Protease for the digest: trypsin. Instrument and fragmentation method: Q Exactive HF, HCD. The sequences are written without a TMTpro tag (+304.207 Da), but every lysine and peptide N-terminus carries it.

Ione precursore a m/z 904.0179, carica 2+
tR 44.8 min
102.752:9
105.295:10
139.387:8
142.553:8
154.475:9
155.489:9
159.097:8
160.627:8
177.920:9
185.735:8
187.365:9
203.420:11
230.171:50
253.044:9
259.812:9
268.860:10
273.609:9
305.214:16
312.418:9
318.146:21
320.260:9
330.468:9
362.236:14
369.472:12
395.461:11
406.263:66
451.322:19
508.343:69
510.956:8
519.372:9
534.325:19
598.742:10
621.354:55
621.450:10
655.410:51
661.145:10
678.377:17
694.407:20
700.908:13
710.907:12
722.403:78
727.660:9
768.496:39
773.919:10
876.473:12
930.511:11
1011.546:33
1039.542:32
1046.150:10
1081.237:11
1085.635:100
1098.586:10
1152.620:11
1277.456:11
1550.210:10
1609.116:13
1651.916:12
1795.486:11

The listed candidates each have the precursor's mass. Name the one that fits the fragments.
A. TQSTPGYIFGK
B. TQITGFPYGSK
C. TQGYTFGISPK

Option: A; peptide: TQSTPGYIFGK. The b and y ion matches total 12 for A, 3 for B and 3 for C.

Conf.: 0.99
Ion assignments: 451.322 = y(1) +K; 508.343 = y(2) +G; 655.410 = y(3) +F; 768.496 = y(4) +I; 1085.635 = y(7) +PGY; 406.263 = b(1) +T; 534.325 = b(2) +Q; 621.354 = b(3) +S; 722.403 = b(4) +T; 876.473 = b(6) +PG; 1039.542 = b(7) +Y; 1152.620 = b(8) +I; 694.407 = a(4); 1011.546 = a(7); 318.146 = int(PGY); 305.214 = cleaved tag